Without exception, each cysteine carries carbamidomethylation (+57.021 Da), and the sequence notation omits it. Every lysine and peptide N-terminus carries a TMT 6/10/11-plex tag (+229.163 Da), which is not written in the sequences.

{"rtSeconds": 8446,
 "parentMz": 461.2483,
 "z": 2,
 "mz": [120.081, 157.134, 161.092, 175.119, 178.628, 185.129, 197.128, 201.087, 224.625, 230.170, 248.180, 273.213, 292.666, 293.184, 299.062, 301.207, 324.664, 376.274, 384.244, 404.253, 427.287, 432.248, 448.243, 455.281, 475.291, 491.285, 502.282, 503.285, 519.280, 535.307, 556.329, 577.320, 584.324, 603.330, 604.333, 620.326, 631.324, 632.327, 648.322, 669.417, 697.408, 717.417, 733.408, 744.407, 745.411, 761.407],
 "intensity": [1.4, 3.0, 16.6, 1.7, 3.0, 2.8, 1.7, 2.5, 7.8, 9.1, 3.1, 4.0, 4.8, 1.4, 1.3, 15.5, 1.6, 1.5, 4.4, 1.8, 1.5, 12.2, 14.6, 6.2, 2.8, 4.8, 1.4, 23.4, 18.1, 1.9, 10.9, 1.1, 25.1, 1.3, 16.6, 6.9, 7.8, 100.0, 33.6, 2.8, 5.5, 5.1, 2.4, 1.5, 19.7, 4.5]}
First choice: AM(ox)AELAA (confidence 98%)
Modified residues: oxidation on M2
Chemical formula: C36[13C]4H69N8[15N]O13S
Protein match: Gelsolin (GSN, P06396)
Protein positions: 776-782
Peak identities: 161.092 y2, 301.207 b1, 448.243 b2, 519.280 b3, 648.322 b4, 761.407 b5, 384.244 b2-CH4SO, 455.281 b3-CH4SO, 584.324 b4-CH4SO, 697.408 b5-CH4SO, 273.213 a1, 491.285 a3, 620.326 a4, 733.408 a5, 230.170 whole tag

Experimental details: Species sampled: Homo sapiens. Proteins were digested with trypsin. The peptide ions were fragmented by HCD; the mass spectrometer was Q Exactive.